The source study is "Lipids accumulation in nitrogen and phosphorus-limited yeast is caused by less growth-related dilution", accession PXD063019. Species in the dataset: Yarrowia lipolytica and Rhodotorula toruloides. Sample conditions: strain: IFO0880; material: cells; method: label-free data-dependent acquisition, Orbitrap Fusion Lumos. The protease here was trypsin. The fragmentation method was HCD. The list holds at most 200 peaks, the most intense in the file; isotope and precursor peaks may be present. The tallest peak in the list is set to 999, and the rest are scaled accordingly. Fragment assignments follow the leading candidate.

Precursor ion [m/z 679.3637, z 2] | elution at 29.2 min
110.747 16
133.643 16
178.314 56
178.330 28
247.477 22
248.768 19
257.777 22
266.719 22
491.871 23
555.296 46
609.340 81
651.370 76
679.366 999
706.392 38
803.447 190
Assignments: 609.34 [y6] | 706.39 [y7 +P] | 803.45 [y8 +P] | 555.30 [b5] | 679.37 [precursor++]
Match: ANQQLPPPPPGNK, probability 0.90
Modified residues: none | Chemical formula: C60H96N18O18 | Precursor mass error: -1.6 ppm | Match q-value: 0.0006 | Precursor neutral mass: 1356.713 Da | Order not fixed by the main ion series: A1-L5, P8-K13